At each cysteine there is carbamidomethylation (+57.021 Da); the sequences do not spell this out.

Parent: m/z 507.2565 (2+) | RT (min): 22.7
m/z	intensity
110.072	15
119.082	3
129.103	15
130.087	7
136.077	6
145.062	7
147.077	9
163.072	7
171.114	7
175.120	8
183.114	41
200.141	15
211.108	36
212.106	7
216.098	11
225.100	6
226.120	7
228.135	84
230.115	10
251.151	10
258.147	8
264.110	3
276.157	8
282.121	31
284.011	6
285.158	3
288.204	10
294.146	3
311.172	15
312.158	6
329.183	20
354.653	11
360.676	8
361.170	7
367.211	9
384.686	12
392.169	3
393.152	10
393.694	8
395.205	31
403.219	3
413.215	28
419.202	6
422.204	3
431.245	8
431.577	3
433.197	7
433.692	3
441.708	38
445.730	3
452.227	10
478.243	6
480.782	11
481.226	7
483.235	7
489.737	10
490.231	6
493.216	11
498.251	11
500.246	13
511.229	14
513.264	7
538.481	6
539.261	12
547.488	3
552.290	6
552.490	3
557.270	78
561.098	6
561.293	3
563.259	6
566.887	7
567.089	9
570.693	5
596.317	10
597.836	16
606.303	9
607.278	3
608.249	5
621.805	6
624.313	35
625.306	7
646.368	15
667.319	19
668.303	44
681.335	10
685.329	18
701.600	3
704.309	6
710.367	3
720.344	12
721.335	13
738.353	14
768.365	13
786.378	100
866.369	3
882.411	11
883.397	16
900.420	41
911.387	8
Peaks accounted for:
163.072 → y2 +GS
276.157 → y3 +L
413.215 → y4 +H
500.246 → y5 +S
557.270 → y6 +G
685.329 → y7 +Q
786.378 → y8 +T
393.694 → y8(2+)
900.420 → y9 +N
228.135 → b2 +LN
329.183 → b3 +T
738.353 → b7
145.062 → y2-18
258.147 → y3-18
395.205 → y4-18
539.261 → y6-18
667.319 → y7-18
668.303 → y7-17
768.365 → y8-18
384.686 → y8-18(2+)
882.411 → y9-18
883.397 → y9-17
441.708 → y9-18(2+)
211.108 → b2-17
311.172 → b3-18
312.158 → b3-17
720.344 → b7-18
721.335 → b7-17
360.676 → b7-18(2+)
361.170 → b7-17(2+)
445.730 → b9-18(2+)
200.141 → a2
498.251 → prec-18(2+)
171.114 → internal-LG
212.106 → internal-TQ-18
216.098 → internal-NT
225.100 → internal-SH
230.115 → internal-TQ
251.151 → internal-HL
264.110 → internal-GSH-18
282.121 → internal-GSH
110.072 → immonium H
Assignment: LNTQGSHLGS, very high
PTMs: none | Elemental formula: C41H68N14O16 | Intensity explained: 65% | Organism: Homo sapiens

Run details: The sample is from Homo sapiens. The fragmentation method was HCD.